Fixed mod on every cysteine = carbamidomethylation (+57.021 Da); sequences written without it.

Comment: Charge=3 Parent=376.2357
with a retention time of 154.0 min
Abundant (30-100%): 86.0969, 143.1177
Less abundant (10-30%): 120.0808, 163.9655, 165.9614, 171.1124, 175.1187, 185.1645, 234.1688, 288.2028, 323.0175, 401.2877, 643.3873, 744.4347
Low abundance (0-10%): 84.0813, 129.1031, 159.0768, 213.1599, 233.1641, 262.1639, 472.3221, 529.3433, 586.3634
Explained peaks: {"imm(L/I)": 86.0969, "a2": 143.1177, "internal TG": 159.0768, "b2": 171.1124, "y1": 175.1187, "internal LV-CO": 185.1645, "internal LV": 213.1599, "y2": 288.2028, "y3": 401.2877, "y4": 472.3221, "y5": 529.3433, "y6": 586.3634, "y7": 643.3873, "y8": 744.4347}
Suggested sequence: GLVLTGGGALLR
Match probability: 99%
PTMs: none
Molecular formula: C50H91N15O14
Precursor mass error: -1.5 ppm
Matched intensity: 76%
Cleavages seen: 9 of 11
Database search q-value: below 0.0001
Protein match: Cell shape-determining protein MreB (mreB, Q88PB7)
Precursor neutral mass: 1125.685 Da
Residues the ladder does not order: G1-L2, V3-L4

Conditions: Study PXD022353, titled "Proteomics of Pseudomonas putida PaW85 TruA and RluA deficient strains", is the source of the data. Sample: Pseudomonas putida KT2440. Conditions of this sample: strain: PaW85 (KT2440 isogenic); material: whole cells; genotype: rluA deletion; medium: M9 glucose + casamino acids; time: mid-log phase. Proteins were cut into peptides with trypsin. Which instrument? LTQ Orbitrap XL.